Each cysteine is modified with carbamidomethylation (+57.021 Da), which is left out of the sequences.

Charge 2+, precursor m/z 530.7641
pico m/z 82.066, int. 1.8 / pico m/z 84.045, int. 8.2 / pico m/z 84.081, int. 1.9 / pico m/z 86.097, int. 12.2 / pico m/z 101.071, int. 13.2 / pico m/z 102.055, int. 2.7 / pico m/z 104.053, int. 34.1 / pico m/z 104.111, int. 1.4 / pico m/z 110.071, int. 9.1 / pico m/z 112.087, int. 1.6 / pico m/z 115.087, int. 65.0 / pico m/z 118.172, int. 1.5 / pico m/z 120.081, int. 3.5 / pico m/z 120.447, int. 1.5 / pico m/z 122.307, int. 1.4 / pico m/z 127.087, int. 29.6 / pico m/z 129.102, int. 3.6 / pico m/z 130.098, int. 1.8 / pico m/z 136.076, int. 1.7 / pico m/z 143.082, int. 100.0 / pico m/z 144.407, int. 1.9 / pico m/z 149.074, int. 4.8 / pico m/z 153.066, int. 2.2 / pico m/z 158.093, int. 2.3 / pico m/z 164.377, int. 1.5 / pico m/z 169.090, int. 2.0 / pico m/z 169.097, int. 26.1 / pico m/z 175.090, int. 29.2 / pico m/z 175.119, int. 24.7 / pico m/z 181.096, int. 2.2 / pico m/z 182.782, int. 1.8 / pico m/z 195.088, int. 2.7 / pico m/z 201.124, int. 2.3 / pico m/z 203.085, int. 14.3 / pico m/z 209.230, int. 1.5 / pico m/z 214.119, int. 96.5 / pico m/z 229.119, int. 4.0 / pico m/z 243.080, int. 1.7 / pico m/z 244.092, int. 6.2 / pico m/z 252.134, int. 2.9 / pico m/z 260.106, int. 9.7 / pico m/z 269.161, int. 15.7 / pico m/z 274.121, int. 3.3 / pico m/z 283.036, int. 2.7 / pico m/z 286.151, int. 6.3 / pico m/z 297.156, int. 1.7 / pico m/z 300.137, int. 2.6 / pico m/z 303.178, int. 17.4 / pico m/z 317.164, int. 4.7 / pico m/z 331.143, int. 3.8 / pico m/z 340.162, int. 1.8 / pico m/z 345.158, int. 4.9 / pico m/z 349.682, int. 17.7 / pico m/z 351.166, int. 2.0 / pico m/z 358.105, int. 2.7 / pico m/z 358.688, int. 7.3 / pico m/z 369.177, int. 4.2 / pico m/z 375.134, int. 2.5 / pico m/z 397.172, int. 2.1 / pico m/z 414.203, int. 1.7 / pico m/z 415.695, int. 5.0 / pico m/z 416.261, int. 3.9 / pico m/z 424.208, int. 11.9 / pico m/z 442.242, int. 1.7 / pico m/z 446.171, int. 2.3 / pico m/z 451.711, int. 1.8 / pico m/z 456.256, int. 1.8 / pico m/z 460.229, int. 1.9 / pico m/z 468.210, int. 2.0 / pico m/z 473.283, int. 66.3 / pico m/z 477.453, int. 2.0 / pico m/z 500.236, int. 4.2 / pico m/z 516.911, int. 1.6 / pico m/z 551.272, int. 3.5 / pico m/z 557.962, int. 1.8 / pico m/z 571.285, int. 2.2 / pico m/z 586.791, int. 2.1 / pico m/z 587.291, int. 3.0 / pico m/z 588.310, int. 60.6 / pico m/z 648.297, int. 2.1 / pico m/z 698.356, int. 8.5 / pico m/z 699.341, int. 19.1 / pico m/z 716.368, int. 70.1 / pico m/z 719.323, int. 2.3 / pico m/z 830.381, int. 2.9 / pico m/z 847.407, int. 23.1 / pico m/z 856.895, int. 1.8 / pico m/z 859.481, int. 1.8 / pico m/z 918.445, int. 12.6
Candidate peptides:
  AAAMQDGLQR (0.99)
PTMs: none
Formula: C42H73N15O15S
Theoretical neutral mass: 1059.5131 Da
Error: +0.5 ppm
Matched intensity: 80%
Bonds covered: 8 of 9
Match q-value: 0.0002
Precursor neutral mass: 1059.514 Da
Marked peaks: y1 (175.119); y2 (303.178); y3 (416.261); y4 (473.283); y5 (588.310); y6 (716.368); y6++ (358.688); y7 (847.407); y7++ (424.208); y8 (918.445); b2 (143.082); b3 (214.119); b4 (345.158); y1-NH3 (158.093); y2-NH3 (286.151); y4-NH3 (456.256); y5-NH3 (571.285); y6-H2O (698.356); y6-NH3 (699.341); y6-H2O++ (349.682); y7-NH3 (830.381); y7-NH3++ (415.695); a2 (115.087); a4 (317.164); internal AM-CO (175.090); internal AM (203.085); internal QD (244.092); internal MQ (260.106); internal AAM (274.121); internal AMQ (331.143); internal MQD (375.134); internal AMQD (446.171); imm(Q-NH3) (84.045); imm(L/I) (86.097); imm(Q) (101.071); imm(M) (104.053); imm(R-NH3) (112.087)

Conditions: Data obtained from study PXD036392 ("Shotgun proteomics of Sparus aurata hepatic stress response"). The sample comes from Sparus aurata. Sample conditions: material: liver; trial: net handling; time: 45 days. Enzyme used for proteolysis: trypsin. The mass spectrometer used for acquisition was Q Exactive.